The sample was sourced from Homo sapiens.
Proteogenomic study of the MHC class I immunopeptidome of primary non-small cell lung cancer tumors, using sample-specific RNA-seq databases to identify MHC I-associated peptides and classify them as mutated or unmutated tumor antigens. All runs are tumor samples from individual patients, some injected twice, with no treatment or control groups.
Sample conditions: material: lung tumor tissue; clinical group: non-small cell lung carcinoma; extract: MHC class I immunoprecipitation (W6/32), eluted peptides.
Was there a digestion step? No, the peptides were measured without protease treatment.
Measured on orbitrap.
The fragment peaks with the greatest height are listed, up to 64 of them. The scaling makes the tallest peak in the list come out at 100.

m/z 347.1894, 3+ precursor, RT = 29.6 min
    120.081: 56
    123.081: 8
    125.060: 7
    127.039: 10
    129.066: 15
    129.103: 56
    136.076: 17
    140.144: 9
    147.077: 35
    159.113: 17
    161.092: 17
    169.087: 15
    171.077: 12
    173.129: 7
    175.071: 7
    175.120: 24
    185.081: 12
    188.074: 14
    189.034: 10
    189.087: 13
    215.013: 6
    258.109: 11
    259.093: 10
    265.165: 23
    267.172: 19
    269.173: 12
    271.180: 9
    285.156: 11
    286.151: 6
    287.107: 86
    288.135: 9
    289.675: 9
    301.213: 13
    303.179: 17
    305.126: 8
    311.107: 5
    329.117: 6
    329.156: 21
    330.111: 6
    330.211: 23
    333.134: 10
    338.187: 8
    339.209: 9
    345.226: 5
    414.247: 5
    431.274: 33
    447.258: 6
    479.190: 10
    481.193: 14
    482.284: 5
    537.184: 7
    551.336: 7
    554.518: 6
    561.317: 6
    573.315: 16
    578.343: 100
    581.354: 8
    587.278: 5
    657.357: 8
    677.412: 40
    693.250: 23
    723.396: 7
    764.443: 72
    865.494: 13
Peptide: SSTSVFKQR
Probability: 99%
Mods: none; Chemical formula: C44H74N14O15; Theoretical neutral mass: 1038.5458 Da; Error: +0.5 ppm; Source protein: Protein Niban 2 (NIBAN2, Q96TA1); Taxon: Homo sapiens; Order taken from the database: none
Assignments: 175.120: y1 | 303.179: y2 | 431.274: y3 | 578.343: y4 | 289.675: y4(2+) | 677.412: y5 | 339.209: y5(2+) | 764.443: y6 | 865.494: y7 | 175.071: b2 | 286.151: y2-17 | 414.247: y3-17 | 561.317: y4-17 | 258.109: b3-18 | 147.077: a2 | 161.092: internal-ST-28 | 171.077: internal-ST-18 | 189.087: internal-ST | 120.081: immonium F